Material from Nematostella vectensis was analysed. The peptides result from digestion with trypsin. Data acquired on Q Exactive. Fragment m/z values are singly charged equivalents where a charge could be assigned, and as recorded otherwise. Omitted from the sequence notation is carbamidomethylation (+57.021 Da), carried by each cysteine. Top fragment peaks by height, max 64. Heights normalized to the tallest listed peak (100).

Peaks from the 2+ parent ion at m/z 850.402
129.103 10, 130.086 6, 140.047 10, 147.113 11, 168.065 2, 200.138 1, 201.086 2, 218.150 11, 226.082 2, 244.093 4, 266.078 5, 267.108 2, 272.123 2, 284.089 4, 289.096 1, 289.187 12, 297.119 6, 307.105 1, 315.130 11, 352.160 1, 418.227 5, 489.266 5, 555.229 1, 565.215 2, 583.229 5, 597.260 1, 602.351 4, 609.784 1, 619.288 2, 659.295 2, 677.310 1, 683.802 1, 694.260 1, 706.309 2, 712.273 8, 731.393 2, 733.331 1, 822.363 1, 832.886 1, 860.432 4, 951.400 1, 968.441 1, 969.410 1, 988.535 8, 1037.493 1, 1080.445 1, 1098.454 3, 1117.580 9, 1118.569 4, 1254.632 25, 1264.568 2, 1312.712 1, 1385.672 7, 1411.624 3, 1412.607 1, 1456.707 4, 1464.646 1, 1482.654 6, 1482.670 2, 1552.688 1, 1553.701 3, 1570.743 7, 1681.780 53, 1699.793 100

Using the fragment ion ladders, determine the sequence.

The 2+ precursor ion, m/z 850.402, has neutral mass 1698.789 Da.

Here is the y series, read from the C-terminus and starting from water plus a proton (19.018):
y1 147.113: +128.095 = K
y2 218.150: +71.037 = A
y3 289.187: +71.037 = A
y4 418.227: +129.040 = E
y5 489.266: +71.039 = A
y6 602.351: +113.085 = L/I
y7 731.393: +129.042 = E
y8 860.432: +129.039 = E
y9 988.535: +128.103 = K
y10 1117.580: +129.045 = E
y11 1254.632: +137.052 = H
y12 1385.672: +131.040 = M
y13 1456.707: +71.035 = A
y14 1570.743: +114.036 = N
Last y ion to MH+: 129.05 = E

b ions read from the N-terminal end; the starting point is a proton (1.007):
b2 244.093: +243.086 = possibly D + Q, or E + N, or G + W (order not shown)
b3 315.130: +71.037 = A
b5 583.229: +268.099 = possibly H + M (order not shown)
b6 712.273: +129.044 = E
b8 969.410: +257.137 = possibly E + K, or R + T (order not shown)
b9 1098.454: +129.044 = E
b? 1411.624: +313.170 = a gap, left open
b? 1482.654: +71.030 = A
b? 1553.701: +71.047 = A
Spacing between the final b ion and MH+ minus water: 128.09 = K

Calculated mass 1698.788 Da; matched peptide ENAMHEKEELAEAAK. The masses do not tell L from I, so that choice is not read from the ladders.

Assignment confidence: 99%
Annotated peaks: y1 at 147.11, y2 at 218.15, y3 at 289.19, y4 at 418.23, y5 at 489.27, y6 at 602.35, y7 at 731.39, y8 at 860.43, y9 at 988.54, y10 at 1117.58, y11 at 1254.63, y12 at 1385.67, y13 at 1456.71, y14 at 1570.74, b2 at 244.09, b3 at 315.13, b5 at 583.23, b6 at 712.27, b8 at 969.41, b9 at 1098.45, b12 at 1411.62, b12++ at 706.31, b13 at 1482.65, b14 at 1553.70, y1-H2O at 129.10, y1-NH3 at 130.09, y2-H2O at 200.14, b2-H2O at 226.08, b3-H2O at 297.12, b5-H2O at 565.22, b6-H2O at 694.26, b7-H2O at 822.36, b8-H2O at 951.40, b9-H2O at 1080.45, b10-H2O++ at 597.26, b11-H2O at 1264.57, b13-H2O at 1464.65, precursor at 1699.79, AE internal at 201.09, HE internal at 267.11, AEA internal at 272.12